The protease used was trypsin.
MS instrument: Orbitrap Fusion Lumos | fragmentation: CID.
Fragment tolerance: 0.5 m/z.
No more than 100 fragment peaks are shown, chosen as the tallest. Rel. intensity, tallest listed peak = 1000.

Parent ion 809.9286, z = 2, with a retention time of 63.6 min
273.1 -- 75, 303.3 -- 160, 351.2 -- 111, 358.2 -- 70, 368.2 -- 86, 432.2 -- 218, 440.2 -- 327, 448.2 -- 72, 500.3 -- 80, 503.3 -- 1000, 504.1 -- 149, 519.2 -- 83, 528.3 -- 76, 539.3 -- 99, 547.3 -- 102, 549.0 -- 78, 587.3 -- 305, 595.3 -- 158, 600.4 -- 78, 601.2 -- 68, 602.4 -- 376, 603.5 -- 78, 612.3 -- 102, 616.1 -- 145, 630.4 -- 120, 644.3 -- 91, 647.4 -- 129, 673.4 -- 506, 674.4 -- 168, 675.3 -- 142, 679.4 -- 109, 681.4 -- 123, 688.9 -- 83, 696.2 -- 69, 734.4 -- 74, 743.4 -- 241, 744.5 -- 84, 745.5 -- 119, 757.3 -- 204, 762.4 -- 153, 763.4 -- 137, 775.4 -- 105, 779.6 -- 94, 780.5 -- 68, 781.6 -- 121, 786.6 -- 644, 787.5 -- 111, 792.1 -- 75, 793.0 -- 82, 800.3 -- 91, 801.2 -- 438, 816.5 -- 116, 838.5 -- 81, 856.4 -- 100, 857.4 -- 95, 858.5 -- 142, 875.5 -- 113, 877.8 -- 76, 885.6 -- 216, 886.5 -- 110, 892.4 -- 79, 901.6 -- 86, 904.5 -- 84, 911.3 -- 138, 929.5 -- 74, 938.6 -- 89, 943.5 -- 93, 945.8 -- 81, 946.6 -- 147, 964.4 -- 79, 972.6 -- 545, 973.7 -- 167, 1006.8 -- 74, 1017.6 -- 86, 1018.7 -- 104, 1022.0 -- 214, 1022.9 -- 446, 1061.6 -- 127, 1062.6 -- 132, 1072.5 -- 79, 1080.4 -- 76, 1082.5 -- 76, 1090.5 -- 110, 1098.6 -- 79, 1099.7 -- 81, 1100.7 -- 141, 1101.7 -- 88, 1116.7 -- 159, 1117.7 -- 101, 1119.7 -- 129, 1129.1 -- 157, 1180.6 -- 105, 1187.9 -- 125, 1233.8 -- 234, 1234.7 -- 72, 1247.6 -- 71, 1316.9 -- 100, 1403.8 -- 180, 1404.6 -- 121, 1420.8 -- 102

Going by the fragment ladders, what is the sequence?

Neutral precursor mass: 1617.843 Da, from m/z 809.9286 at charge 2+.

Series: y; read from: C-terminus; start: water plus a proton (19.018):
y(n) 303.3: +284.3 = maybe F + H, or H + M(+15.99), or K/Q + R; order not shown
y(n) 432.2: +128.9 = E
y(n) 503.3: +71.1 = A
y(n) 602.4: +99.1 = V
y(n) 673.4: +71.0 = A
y(n) 786.6: +113.2 = L/I
y(n) 885.6: +99.0 = V
y(n) 972.6: +87.0 = S
y(n) 1119.7: +147.1 = F
y(n) 1233.8: +114.1 = N
y(n) 1403.8: +170.0 = maybe A + V, or G + L/I; order not shown
Final y -> MH+: 215.0 = maybe K/Q + S, or N + T; order not shown

Series: b; read from: N-terminus; start: a proton (1.007):
b(n) 273.1: +272.1 = a gap of unknown composition
b(n) 500.3: +227.2 = maybe A + R, or K/Q + V, or L/I + N; order not shown
b(n) 647.4: +147.1 = F
b(n) 734.4: +87.0 = S
b(n) 946.6: +212.2 = maybe D + P, or L/I + V; order not shown
b(n) 1017.6: +71.0 = A
b(n) 1116.7: +99.1 = V
b(n) 1187.9: +71.2 = A
b(n) 1316.9: +129.0 = E
Remainder from the last b ion to MH+ minus water: 283.9 = maybe F + H, or H + M(+15.99), or K/Q + R; order not shown

Joining the ladders at b 273.1 and y 1403.8: 57.0 = G
Joining the ladders at b 273.1 and y 1233.8: 113.0 = L/I

Partial sequence: <215.0>GLNFSVLAVAE<284.3>. I and L are not distinguished.

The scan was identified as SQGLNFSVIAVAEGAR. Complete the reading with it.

- SQ: calculated 215.091, observed 215.0
- GAR: calculated 284.160, observed 284.3
Whole peptide: calculated 1617.847 Da, measured 1617.843.

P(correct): 0.99
Explained peaks: 273.1 is b(3) | 303.3 is y(3) | 358.2 is a(4) | 368.2 is b(4)-H2O | 432.2 is y(4) | 500.3 is b(5) | 503.3 is y(5) | 504.1 is y(5) isotope | 602.4 is y(6) | 603.5 is y(6) isotope | 630.4 is b(6)-NH3 | 647.4 is b(6) | 673.4 is y(7) | 674.4 is y(7) isotope | 734.4 is b(7) | 786.6 is y(8) | 787.5 is y(8) isotope | 801.2 is p-H2O^2 | 816.5 is b(8)-NH3 | 885.6 is y(9) | 886.5 is y(9) isotope | 929.5 is b(9)-NH3 | 946.6 is b(9) | 972.6 is y(10) | 973.7 is y(10) isotope | 1017.6 is b(10) | 1098.6 is b(11)-H2O | 1099.7 is b(11)-NH3 | 1116.7 is b(11) | 1117.7 is b(11) isotope | 1119.7 is y(11) | 1187.9 is b(12) | 1233.8 is y(12) | 1234.7 is y(12) isotope | 1316.9 is b(13) | 1403.8 is y(14)